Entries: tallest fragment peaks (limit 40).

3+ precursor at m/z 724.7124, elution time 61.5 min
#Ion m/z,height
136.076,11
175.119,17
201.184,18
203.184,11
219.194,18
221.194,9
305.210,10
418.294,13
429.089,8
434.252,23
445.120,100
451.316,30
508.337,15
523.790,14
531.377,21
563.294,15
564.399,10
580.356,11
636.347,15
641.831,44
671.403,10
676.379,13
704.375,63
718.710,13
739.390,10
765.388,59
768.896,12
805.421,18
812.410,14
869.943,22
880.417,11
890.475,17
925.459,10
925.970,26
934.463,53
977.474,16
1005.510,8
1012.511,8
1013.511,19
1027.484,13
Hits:
- (itraq8)-EELVDRVFDESLNFR	firm
Monoisotopic mass: 2171.1166 Da
Matched intensity: 51%
Backbone bonds with an ion: 12 of 14
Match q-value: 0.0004
Neutral mass: 2171.115 Da
Order taken from the database: V4-D5, L12-N13
Marked peaks: 175.12 [y1]; 636.35 [y5]; 765.39 [y6]; 880.42 [y7]; 1027.48 [y8]; 641.83 [y10++]; 805.42 [y13++]; 869.94 [y14++]; 434.25 [b1]; 563.29 [b2]; 676.38 [b3]; 890.48 [b5]; 523.79 [b6++]; 704.38 [b9++]; 768.90 [b10++]; 812.41 [b11++]; 925.97 [b13++]; 718.71 [precursor-H2O+++]; 305.21 [tag ion]

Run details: Sample: Rattus rattus. Conditions of this sample: material: INS-1E insulinoma cells; strain: INS-1E. The peptides come from proteins digested with trypsin. Note that the data were acquired on LTQ Orbitrap Velos with HCD fragmentation.